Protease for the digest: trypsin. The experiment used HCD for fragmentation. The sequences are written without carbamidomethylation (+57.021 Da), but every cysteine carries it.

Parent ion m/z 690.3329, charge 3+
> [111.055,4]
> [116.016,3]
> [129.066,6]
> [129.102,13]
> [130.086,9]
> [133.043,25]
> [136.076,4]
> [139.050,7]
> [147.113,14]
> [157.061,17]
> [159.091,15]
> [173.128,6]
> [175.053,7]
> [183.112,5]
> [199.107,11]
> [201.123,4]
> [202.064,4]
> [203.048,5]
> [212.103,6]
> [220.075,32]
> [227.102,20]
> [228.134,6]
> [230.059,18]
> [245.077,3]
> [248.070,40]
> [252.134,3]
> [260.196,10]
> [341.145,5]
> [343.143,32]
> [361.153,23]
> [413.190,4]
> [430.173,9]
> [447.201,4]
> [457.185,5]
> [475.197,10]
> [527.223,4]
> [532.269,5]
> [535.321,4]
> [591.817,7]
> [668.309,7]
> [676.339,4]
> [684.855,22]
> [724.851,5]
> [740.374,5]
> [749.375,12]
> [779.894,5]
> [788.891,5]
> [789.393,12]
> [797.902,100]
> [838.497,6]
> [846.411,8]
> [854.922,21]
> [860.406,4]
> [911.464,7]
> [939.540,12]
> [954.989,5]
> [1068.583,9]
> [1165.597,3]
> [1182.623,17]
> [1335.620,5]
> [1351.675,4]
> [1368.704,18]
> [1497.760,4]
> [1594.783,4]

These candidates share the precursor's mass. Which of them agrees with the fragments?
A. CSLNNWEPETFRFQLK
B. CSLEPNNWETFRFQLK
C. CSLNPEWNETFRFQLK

Answer: C
Matched ions (b and y): 14 for A, 13 for B and 18 for C.

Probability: 99%
Fragment matches: 147.113 (y_1), 260.196 (y_2), 535.321 (y_4), 838.497 (y_6), 939.540 (y_7), 1068.583 (y_8), 1182.623 (y_9), 591.817 (y_9 2+), 1368.704 (y_10), 684.855 (y_10 2+), 749.375 (y_11 2+), 797.902 (y_12 2+), 854.922 (y_13 2+), 911.464 (y_14 2+), 954.989 (y_15 2+), 248.070 (b_2), 361.153 (b_3), 475.197 (b_4), 129.102 (y_1-H2O), 130.086 (y_1-NH3), 1165.597 (y_9-NH3), 1351.675 (y_10-NH3), 676.339 (y_10-NH3 2+), 740.374 (y_11-H2O 2+), 788.891 (y_12-H2O 2+), 789.393 (y_12-NH3 2+), 846.411 (y_13-NH3 2+), 230.059 (b_2-H2O), 343.143 (b_3-H2O), 457.185 (b_4-H2O), 133.043 (a_1), 220.075 (a_2), 447.201 (a_4), 173.128 (int(SL-CO)), 183.112 (int(SL-H2O)), 199.107 (int(PE-CO)), 201.123 (int(SL)), 212.103 (int(NP)), 227.102 (int(PE)), 228.134 (int(LN)), 341.145 (int(NPE)), 430.173 (int(EWN)), 527.223 (int(NPEW)), 159.091 (immonium W)